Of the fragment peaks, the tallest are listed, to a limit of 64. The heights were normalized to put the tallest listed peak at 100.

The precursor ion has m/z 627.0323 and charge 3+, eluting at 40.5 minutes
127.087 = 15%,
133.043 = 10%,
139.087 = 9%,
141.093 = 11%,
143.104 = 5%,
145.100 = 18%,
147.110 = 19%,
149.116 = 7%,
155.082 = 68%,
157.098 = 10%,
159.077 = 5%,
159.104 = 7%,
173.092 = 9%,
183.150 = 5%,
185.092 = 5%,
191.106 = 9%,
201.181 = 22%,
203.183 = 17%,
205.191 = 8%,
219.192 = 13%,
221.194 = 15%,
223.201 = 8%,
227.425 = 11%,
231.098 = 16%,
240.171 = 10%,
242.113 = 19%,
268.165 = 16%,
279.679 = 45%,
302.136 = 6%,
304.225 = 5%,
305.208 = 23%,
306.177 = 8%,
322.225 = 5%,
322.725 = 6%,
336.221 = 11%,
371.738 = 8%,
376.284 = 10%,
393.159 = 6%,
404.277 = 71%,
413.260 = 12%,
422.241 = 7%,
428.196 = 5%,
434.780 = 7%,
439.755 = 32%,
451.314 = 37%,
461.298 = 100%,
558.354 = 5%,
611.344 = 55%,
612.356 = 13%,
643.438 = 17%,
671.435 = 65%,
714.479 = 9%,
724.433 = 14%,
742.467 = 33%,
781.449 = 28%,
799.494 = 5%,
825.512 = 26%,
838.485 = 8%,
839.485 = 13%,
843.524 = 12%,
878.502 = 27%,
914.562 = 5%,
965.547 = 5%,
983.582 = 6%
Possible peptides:
#1 [iTRAQ8plex]-VGPLATASPGLC[Carbamidomethyl]K[iTRAQ8plex] [very high, 99%]
Modified residues: an iTRAQ 8-plex tag on the N-terminus, carbamidomethylation on C12 and an iTRAQ 8-plex tag on K13 | Calculated mass: 1878.0858 Da | Precursor error: -5.7 ppm | Share of listed intensity explained: 67% | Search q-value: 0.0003 | Precursor neutral mass: 1878.075 Da
Interpreted peaks:
  461.298 b2
  404.277 b1
  155.082 int. GP
  671.435 b4
  611.344 y2
  451.314 y1
  742.467 b5
  439.755 y5++
  781.449 y4
  878.502 y5
  825.512 b6-H2O
  305.208 cleaved tag
  242.113 int. SPG
  643.438 a4
  268.165 int. GPL
  127.087 int. GP-CO
  724.433 y3
  843.524 b6
  157.098 int. SP-CO
  133.043 imm C(cam)
  376.284 a1
  173.092 int. AT
  714.479 a5
  306.177 y2++
  983.582 b8-H2O
  185.092 int. SP
  428.196 int. PGLC[Carbamidomethyl]
  965.547 y6
  558.354 b3
  914.562 b7
  159.077 int. AS

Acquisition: Sampled organism(s): Capra hircus. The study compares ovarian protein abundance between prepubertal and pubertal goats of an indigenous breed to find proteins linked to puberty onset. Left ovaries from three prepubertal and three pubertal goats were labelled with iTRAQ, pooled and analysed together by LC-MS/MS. Sample conditions: strain: Anhui white goat; material: ovary; itraq mix: prepubertal and pubertal ovaries. Protease used: trypsin. The data come from Q Exactive HF.